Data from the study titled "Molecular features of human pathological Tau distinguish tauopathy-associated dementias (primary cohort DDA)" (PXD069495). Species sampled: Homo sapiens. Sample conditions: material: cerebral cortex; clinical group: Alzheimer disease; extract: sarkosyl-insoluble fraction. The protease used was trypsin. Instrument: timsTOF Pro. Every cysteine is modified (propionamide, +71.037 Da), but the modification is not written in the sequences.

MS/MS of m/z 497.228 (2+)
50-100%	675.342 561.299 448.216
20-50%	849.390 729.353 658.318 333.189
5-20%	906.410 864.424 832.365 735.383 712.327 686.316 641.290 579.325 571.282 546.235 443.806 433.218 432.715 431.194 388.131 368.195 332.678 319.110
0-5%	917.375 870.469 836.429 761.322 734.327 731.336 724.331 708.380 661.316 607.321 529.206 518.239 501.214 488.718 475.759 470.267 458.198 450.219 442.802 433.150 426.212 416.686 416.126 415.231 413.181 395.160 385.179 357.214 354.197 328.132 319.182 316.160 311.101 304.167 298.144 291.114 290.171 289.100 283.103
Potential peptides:
  SGCNLDSAR, 0.99
Modified residues: only the fixed ones
Formula: C37H64N14O16S
Calculated monoisotopic mass: 992.4345 Da
Intensity explained: 61%
Backbone bonds with an ion: 6 of 8
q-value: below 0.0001
Peptide ends: one end was not made by the enzyme
Fragment ions: 291.114 (a3) | 316.160 (y3-NH3) | 319.110 (b3) | 333.189 (y3) | 416.126 (b4-NH3) | 416.686 (y7-NH3++) | 431.194 (y4-NH3) | 433.150 (b4) | 448.216 (y4) | 518.239 (a5) | 529.206 (b5-NH3) | 546.235 (b5) | 561.299 (y5) | 658.318 (y6-NH3) | 675.342 (y6) | 832.365 (y7-NH3) | 849.390 (y7) | 906.410 (y8)